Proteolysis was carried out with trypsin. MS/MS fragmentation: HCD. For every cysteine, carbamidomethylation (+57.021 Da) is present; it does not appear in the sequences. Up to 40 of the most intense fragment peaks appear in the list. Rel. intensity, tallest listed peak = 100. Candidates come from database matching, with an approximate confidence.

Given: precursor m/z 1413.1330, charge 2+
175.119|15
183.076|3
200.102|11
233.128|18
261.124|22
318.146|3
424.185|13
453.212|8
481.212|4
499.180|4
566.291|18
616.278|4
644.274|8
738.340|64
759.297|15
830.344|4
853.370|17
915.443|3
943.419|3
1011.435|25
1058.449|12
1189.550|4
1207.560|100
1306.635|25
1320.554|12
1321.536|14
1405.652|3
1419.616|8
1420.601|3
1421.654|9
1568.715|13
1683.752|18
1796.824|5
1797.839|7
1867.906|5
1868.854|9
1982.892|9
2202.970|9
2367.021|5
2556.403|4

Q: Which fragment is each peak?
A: 175.119 y1+ +R, 453.212 y3+ +YD, 566.291 y4+ +I, 738.340 y6+ +GD, 853.370 y7+ +N(+0.98), 1011.435 y9+ +GT, 1207.560 y11+ +PV, 1306.635 y12+ +V, 1421.654 y13+ +D, 1568.715 y14+ +F, 1683.752 y15+ +D, 1796.824 y16+ +L, 1982.892 y18+ +DA, 2202.970 y20+ +GY, 200.102 b2+ +AQ, 1189.550 y11-H2O+, 183.076 b2-NH3+, 233.128 int. PY-CO, 261.124 int. PY, 424.185 int. PYY, 499.180 int. YGYD, 644.274 int. PYYGY, 759.297 int. PYYGYD, 1797.839 y16+ isotope

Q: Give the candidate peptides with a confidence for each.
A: AQPYYGYDALDFDVPVGTN(+0.98)GDIYDR
Confidence: 0.99

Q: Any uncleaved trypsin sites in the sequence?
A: No missed cleavages.

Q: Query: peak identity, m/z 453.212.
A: Peak m/z 453.212 -> y3+: the last 3 residues (YDR), charge 1+.

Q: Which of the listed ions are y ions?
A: y1, y3, y4, y6, y7, y9, y11, y12, y13, y14, y15, y16, y18 and y20.